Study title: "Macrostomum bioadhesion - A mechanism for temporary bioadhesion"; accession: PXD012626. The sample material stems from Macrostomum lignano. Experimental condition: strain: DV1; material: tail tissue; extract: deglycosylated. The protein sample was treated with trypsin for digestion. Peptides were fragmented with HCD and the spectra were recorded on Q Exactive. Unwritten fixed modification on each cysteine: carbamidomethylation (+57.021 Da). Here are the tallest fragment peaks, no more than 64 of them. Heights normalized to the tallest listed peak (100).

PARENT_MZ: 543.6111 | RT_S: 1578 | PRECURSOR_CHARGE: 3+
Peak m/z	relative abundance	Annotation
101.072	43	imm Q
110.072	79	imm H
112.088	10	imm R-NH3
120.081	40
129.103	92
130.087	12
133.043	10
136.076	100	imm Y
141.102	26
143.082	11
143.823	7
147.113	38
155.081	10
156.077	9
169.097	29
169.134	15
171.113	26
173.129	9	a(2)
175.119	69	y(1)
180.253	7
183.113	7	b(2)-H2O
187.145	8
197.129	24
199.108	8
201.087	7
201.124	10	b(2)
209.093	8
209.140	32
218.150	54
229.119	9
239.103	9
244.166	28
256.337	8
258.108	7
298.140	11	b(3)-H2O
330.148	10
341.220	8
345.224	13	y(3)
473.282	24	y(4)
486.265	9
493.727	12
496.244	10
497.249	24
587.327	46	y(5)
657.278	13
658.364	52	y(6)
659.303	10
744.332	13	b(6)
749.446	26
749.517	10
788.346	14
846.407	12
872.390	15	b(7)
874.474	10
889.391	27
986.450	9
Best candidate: ISDHYQQVANQAVR [99%]
Modified residues: none; Elemental formula: C69H109N23O23; Calculated monoisotopic mass: 1627.8067 Da; Mass error: +2.9 ppm; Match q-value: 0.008; Observed mass: 1627.811 Da; Residues whose order the peaks leave open: I1-S2, D3-Q6, A12-V13